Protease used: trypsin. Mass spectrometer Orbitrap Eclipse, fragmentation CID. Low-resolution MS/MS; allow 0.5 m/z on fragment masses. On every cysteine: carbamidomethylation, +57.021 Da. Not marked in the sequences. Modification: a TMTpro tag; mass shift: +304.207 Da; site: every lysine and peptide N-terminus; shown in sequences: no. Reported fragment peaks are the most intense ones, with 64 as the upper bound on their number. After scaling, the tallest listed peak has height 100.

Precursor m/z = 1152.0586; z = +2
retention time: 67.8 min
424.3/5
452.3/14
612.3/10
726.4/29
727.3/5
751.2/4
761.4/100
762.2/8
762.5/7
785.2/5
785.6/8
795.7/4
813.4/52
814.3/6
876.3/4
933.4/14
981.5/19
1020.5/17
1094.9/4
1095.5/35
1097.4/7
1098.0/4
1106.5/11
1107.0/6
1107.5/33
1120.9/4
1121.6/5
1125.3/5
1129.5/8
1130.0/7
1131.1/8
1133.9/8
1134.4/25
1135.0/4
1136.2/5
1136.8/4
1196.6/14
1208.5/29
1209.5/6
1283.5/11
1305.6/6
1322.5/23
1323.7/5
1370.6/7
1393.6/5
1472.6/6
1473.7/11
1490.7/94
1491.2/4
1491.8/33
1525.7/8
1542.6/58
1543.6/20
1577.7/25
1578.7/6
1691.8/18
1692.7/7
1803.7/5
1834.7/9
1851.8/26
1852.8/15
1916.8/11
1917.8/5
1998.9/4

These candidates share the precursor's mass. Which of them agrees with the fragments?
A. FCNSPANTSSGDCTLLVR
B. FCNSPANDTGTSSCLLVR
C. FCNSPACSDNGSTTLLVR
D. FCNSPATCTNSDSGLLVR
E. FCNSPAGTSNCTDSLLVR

Answer A: FCNSPANTSSGDCTLLVR.

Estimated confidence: 0.99
Matched peaks: 761.4 is y6; 876.3 is y7; 933.4 is y8; 1020.5 is y9; 1107.5 is y10; 1208.5 is y11; 1322.5 is y12; 1393.6 is y13; 1490.7 is y14; 1577.7 is y15; 1691.8 is y16; 1851.8 is y17; 452.3 is b1; 612.3 is b2; 726.4 is b3; 813.4 is b4; 981.5 is b6; 1095.5 is b7; 1196.6 is b8; 1283.5 is b9; 1370.6 is b10; 1542.6 is b12; 1803.7 is b14; 1916.8 is b15; 1305.6 is y12-NH3; 1472.6 is y14-H2O; 1473.7 is y14-NH3; 1834.7 is y17-NH3; 1525.7 is b12-NH3; 424.3 is a1; 727.3 is b3 M+1; 814.3 is b4 M+1; 1209.5 is y11 M+1; 1323.7 is y12 M+1; 1543.6 is b12 M+1; 1578.7 is y15 M+1; 1692.7 is y16 M+1; 1852.8 is y17 M+1; 1917.8 is b15 M+1